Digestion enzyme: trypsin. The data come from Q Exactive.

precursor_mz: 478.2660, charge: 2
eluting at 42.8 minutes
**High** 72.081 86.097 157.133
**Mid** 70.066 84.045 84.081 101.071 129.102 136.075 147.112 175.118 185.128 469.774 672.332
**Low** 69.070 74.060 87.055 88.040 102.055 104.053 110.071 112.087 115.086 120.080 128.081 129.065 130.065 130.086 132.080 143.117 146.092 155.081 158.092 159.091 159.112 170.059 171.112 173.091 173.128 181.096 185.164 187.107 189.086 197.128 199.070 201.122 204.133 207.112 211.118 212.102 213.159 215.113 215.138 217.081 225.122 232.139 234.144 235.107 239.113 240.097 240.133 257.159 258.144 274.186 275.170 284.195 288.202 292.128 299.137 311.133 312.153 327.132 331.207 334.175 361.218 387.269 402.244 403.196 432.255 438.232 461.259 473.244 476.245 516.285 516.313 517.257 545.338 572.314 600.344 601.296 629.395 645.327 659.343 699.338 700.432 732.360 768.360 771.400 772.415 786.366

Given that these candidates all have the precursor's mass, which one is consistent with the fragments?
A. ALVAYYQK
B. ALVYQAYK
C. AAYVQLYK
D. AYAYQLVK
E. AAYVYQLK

Final answer: A, ALVAYYQK. Count the b and y ions that match: 8 for A, 5 for B, 1 for C, 3 for D and 1 for E.

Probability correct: 99%
Peaks accounted for: 72.081 -> immonium V; 84.045 -> immonium Q-NH3; 84.081 -> immonium K-NH3; 86.097 -> immonium L/I; 101.071 -> immonium Q; 129.102 -> y1-H2O; 130.086 -> y1-NH3; 136.075 -> immonium Y; 143.117 -> internal VA-CO; 147.112 -> y1; 157.133 -> a2; 171.112 -> internal VA; 185.128 -> b2; 185.164 -> internal LV-CO; 207.112 -> internal AY-CO; 213.159 -> internal LV; 235.107 -> internal AY; 257.159 -> y2-H2O; 258.144 -> y2-NH3; 275.170 -> y2; 284.195 -> b3; 292.128 -> internal YQ; 299.137 -> internal YY-CO; 327.132 -> internal YY; 334.175 -> internal VAY; 438.232 -> y3; 601.296 -> y4; 672.332 -> y5; 771.400 -> y6
Looks chimeric with: QQALEVIR (2+, m/z 478.78): 175.118 -> y1; 288.202 -> y2; 387.269 -> y3; 516.313 -> y4; 629.395 -> y5; 700.432 -> y6